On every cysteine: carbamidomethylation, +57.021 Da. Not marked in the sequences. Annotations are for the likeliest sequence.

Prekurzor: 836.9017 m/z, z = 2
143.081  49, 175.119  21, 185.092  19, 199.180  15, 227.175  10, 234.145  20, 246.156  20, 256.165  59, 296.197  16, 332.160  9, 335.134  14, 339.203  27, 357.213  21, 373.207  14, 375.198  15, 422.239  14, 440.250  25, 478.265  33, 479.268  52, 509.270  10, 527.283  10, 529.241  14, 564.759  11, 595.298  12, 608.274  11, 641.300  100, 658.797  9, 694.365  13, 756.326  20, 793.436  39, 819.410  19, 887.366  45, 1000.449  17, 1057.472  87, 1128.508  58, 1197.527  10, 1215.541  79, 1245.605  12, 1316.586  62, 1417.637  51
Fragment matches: y1 = 175.119, y2 = 246.156, y3 = 375.198, y5 = 641.300, y6 = 756.326, y7 = 887.366, y8 = 1000.449, y9 = 1057.472, y9++ = 529.241, y10 = 1128.508, y10++ = 564.759, y11 = 1215.541, y11++ = 608.274, y12 = 1316.586, y12++ = 658.797, y13 = 1417.637, b1 = 143.081, b2 = 256.165, b3 = 357.213, y11-H2O = 1197.527, b3-H2O = 339.203, b4-H2O = 440.250, b5-H2O = 527.283
Interpretation: (+43.01)-VLTTSAGIMDHEEAR
Assignment confidence: 0.99
Not ruled out: -
Modified residues: carbamylation on the N-terminus; Chemical formula: C68H113N21O26S; Calculated monoisotopic mass: 1671.7886 Da; Error: +0.1 ppm; Intensity explained: 72%; Protein match: Small ribosomal subunit protein uS8 (RPS15A, P62244); Location: 103-117; Protein's organism: Homo sapiens; Stretches of unproven order: H11-E12

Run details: Organism(s): Homo sapiens. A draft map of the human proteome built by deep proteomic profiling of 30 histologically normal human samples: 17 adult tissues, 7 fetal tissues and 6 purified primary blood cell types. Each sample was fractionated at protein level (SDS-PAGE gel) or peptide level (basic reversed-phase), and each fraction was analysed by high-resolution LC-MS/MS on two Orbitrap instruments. Conditions of this sample: clinical group: histologically normal; time: adult; material: CD4+ T cells; extract: basic reversed-phase peptide fractionation; method: basic reversed-phase fractionation, LTQ Orbitrap Elite; fraction: 03. Fragmentation | HCD.